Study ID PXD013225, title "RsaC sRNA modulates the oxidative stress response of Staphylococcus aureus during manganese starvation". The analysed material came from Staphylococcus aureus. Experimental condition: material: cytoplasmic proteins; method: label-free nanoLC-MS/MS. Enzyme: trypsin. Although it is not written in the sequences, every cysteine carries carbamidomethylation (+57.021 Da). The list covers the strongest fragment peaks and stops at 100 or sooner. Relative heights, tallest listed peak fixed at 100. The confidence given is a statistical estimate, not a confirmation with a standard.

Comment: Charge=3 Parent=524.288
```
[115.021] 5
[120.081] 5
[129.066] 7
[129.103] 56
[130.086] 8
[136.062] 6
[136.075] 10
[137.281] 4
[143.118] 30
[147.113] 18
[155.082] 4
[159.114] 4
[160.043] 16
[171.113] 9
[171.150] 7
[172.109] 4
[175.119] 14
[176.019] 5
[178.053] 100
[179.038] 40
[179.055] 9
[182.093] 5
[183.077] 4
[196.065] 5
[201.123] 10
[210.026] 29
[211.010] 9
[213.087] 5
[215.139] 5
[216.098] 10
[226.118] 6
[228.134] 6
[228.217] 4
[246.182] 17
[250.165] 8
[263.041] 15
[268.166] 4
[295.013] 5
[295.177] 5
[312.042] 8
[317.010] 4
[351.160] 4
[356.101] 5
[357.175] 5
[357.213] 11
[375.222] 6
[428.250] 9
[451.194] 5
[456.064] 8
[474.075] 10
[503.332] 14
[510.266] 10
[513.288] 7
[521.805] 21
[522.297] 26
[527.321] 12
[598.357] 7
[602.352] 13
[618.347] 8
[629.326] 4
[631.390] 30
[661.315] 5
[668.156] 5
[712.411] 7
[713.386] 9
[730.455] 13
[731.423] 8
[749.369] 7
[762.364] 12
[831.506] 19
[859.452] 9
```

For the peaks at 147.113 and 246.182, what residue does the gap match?
The separation is 99.069, consistent with valine (V) at residue mass 99.068.

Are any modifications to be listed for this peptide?
No, there is none to report.

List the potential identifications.
AVKEVANEQNIEVK, firm

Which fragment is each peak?
y1-H2O 129.103, y1-NH3 130.086, a2 143.118, y1 147.113, b2 171.113, y2 246.182, y3-H2O 357.213, y3 375.222, b4 428.250, b5 527.321, b6 598.357, y5 602.352, y6-NH3 713.386, y7 859.452

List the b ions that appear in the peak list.
b2, b4, b5 and b6.